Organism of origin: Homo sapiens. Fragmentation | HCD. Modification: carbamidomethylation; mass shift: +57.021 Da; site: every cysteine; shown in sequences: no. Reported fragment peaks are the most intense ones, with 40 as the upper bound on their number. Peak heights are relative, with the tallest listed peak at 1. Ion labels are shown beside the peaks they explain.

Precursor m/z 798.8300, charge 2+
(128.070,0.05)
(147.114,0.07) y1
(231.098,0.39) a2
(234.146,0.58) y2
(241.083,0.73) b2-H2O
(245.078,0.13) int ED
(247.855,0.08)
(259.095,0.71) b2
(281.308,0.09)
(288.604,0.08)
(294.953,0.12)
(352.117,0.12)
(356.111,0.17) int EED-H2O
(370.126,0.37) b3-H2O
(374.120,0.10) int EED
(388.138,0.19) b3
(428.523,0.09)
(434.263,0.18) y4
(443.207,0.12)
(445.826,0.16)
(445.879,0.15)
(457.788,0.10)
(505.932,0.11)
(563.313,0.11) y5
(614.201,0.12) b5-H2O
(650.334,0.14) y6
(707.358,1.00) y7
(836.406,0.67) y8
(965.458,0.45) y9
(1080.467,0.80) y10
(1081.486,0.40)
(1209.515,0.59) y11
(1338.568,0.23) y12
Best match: EEEEDEEGSESISK
Conf.: 99%
Close rivals: none
Modified residues: none | Error: +8.3 ppm | Matched intensity: 82% | Bond coverage: 11 of 13 | From protein: Protein phosphatase methylesterase 1 (PPME1, Q9Y570) | Residues: 257-270 | Species: Homo sapiens | Observed mass: 1595.645 Da | Residues the ladder does not order: S11-I12